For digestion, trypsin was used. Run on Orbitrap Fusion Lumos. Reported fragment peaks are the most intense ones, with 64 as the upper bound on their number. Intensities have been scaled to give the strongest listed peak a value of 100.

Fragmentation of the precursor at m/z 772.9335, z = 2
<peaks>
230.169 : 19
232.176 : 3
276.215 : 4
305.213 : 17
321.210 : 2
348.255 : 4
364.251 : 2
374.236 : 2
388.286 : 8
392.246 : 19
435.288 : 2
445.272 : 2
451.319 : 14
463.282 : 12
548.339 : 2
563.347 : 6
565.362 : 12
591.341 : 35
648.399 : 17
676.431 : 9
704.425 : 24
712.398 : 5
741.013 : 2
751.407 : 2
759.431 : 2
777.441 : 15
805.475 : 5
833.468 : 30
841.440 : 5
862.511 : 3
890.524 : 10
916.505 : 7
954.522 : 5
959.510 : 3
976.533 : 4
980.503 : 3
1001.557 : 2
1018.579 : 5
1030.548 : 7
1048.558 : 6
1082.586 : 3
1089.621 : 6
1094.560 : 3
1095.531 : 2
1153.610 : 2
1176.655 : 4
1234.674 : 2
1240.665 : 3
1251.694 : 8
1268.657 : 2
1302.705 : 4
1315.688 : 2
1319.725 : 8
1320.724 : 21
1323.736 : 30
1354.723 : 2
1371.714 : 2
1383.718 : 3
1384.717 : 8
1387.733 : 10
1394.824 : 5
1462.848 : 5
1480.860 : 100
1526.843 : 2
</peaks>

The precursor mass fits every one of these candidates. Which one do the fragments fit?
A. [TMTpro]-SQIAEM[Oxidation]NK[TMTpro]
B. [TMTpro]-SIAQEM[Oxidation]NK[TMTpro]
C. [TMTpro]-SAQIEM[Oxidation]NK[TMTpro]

Choice C, [TMTpro]-SAQIEM[Oxidation]NK[TMTpro]. Matched b and y ions stand at 10 for A, 10 for B and 13 for C.

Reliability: almost certain, 99%
Fragment annotation: 451.319 y1 +K[TMTpro]; 565.362 y2 +N; 712.398 y3 +M[Oxidation]; 841.440 y4 +E; 954.522 y5 +I; 1082.586 y6 +Q; 1153.610 y7 +A; 392.246 b1 +[TMTpro]-S; 463.282 b2 +A; 591.341 b3 +Q; 704.425 b4 +I; 833.468 b5 +E; 980.503 b6 +M[Oxidation]; 548.339 y2-NH3; 648.399 y3-CH4SO; 777.441 y4-CH4SO; 890.524 y5-CH4SO; 1018.579 y6-CH4SO; 1089.621 y7-CH4SO; 445.272 b2-H2O; 916.505 b6-CH4SO; 1030.548 b7-CH4SO; 364.251 a1; 435.288 a2; 563.347 a3; 676.431 a4; 805.475 a5; 305.213 intact tag